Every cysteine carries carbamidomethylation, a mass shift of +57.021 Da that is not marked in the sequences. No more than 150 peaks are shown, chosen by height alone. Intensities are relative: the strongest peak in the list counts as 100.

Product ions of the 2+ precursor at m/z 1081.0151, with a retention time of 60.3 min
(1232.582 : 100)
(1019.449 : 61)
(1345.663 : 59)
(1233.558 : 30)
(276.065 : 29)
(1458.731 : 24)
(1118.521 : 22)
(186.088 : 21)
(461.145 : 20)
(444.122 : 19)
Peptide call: GQCDLELINVCNENSLFK[Label:13C(6)15N(2)] (high)
Modifications: a heavy SILAC label on K18
Mass error: +4.0 ppm
Cleavages seen: 6 of 17
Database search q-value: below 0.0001
Protein: Clathrin heavy chain 1 (CLTC, Q00610)
Residues: 924-941
Neutral mass: 2160.016 Da
Fragment annotation: y10 at 1232.582 | y11 at 1345.663 | int CD at 276.065 | y12 at 1458.731 | y9 at 1118.521 | b2 at 186.088 | b4 at 461.145 | b4-17 at 444.122

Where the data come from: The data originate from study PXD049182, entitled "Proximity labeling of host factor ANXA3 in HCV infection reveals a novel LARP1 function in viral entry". Sample details: organism: Homo sapiens; hepatitis C virus; strain: Huh7.5; material: cell lysate streptavidin pull-down; extract: biotinylated proteins, streptavidin enrichment, in-gel trypsin digest. The protease used was trypsin. Instrument = Q Exactive; fragmentation = HCD.